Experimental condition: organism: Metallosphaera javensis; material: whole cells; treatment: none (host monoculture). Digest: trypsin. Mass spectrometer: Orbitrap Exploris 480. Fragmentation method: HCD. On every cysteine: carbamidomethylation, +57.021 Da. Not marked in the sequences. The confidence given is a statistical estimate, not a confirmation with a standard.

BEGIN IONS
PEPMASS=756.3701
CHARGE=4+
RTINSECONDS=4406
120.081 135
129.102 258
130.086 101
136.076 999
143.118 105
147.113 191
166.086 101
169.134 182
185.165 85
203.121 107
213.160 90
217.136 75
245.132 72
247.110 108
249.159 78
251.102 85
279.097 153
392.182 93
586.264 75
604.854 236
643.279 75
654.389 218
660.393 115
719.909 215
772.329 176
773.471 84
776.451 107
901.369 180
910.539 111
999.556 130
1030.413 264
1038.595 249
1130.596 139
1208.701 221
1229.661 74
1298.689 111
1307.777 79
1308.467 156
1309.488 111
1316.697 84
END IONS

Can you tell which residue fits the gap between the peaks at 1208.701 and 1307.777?
That is a gap of 99.076, so it matches valine (V) (residue mass 99.068).

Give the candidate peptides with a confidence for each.
KPDGGMGEEEYDYLMVGIGAHLGTELIK - very strong

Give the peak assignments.
  129.102 y1-H2O
  130.086 y1-NH3
  136.076 immonium Y
  147.113 y1
  217.136 internal-LM-CO
  245.132 internal-LM
  251.102 internal-YD-CO
  279.097 internal-YD
  392.182 internal-DYL
  586.264 b6
  604.854 y12++
  654.389 y13++
  660.393 y6
  719.909 y14++
  772.329 b8
  773.471 y7
  776.451 y15++
  901.369 b9
  910.539 y8
  1030.413 b10
  1038.595 y10
  1208.701 y12
  1307.777 y13

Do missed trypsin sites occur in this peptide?
Count: 0.

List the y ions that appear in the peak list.
y1, y6, y7, y8, y10, y12, y13, y14 and y15.

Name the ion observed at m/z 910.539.
Identity of m/z 910.539: y8 - the last 8 residues (HLGTELIK), charge 1+.